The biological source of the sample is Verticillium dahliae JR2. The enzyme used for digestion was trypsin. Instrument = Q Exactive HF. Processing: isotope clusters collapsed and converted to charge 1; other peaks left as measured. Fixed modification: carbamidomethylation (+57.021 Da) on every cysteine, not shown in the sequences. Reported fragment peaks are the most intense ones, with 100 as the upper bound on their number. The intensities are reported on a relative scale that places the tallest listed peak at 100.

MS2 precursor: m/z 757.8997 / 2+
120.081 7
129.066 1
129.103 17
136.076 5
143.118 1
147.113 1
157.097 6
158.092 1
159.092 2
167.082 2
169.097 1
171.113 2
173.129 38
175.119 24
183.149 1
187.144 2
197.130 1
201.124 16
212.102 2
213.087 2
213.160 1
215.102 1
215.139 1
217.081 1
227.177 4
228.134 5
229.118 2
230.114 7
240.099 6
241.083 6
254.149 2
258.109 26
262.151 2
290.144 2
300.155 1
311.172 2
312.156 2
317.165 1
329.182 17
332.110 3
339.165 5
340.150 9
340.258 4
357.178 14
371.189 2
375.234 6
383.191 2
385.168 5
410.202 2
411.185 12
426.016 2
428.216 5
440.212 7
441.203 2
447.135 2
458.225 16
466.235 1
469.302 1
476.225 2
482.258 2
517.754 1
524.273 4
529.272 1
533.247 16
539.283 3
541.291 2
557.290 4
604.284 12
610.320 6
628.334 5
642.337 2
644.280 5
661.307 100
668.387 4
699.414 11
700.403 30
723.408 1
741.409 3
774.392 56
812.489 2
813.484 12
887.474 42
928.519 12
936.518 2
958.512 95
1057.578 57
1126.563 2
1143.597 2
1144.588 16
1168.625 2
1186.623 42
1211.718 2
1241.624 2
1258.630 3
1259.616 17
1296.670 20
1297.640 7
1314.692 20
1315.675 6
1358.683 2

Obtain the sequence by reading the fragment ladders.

For the precursor at m/z 757.8997 in charge state 2+, the neutral mass is 1513.785 Da.

y fragments, read from the C-terminus, starting with one water and one proton (19.018):
y1 175.119: +156.101 = R
y2 290.144: +115.025 = D
y3 476.225: +186.081 = W
y4 533.247: +57.022 = G
y5 604.284: +71.037 = A
y6 661.307: +57.023 = G
y7 774.392: +113.085 = L/I
y8 887.474: +113.082 = L/I
y9 958.512: +71.038 = A
y10 1057.578: +99.066 = V
y11 1186.623: +129.045 = E
y12 1314.692: +128.069 = Q
Delta (MH+ - last y): 200.10 = a gap consistent with L/I + S, or T + V

Beginning at a proton (1.007), read the b ions from the N-terminus:
b2 201.124: +200.117 = a gap consistent with L/I + S, or T + V
b3 329.182: +128.058 = Q
b4 458.225: +129.043 = E
b5 557.290: +99.065 = V
b6 628.334: +71.044 = A
b7 741.409: +113.075 = L/I

Together the steps give [200.117]QEVALLGAGWDR, with each open stretch written as its mass. Each L may be isoleucine.

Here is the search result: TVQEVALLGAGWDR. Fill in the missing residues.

200.117 = TV (calculated 200.116)
Whole peptide: calculated 1513.789 Da, measured 1513.785.

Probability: 99%
Annotation: {"129.066": "int. GA", "143.118": "int. VA-28", "158.092": "y1-17", "159.092": "immonium W", "171.113": "int. VA", "173.129": "a2", "175.119": "y1", "201.124": "b2", "227.177": "int. LL", "228.134": "int. VQ", "229.118": "int. EV", "230.114": "int. QE-28", "240.099": "int. QE-18", "258.109": "int. QE", "290.144": "y2", "300.155": "int. EVA", "311.172": "b3-18", "312.156": "b3-17", "329.182": "b3", "339.165": "int. VQE-18", "357.178": "int. VQE", "428.216": "int. QEVA", "440.212": "b4-18", "441.203": "b4-17", "458.225": "b4", "476.225": "y3", "533.247": "y4", "539.283": "b5-18", "557.290": "b5", "604.284": "y5", "610.320": "b6-18", "628.334": "b6", "644.280": "y6-17", "661.307": "y6", "723.408": "b7-18", "741.409": "b7", "774.392": "y7", "887.474": "y8", "958.512": "y9", "1057.578": "y10", "1186.623": "y11", "1296.670": "y12-18", "1314.692": "y12"}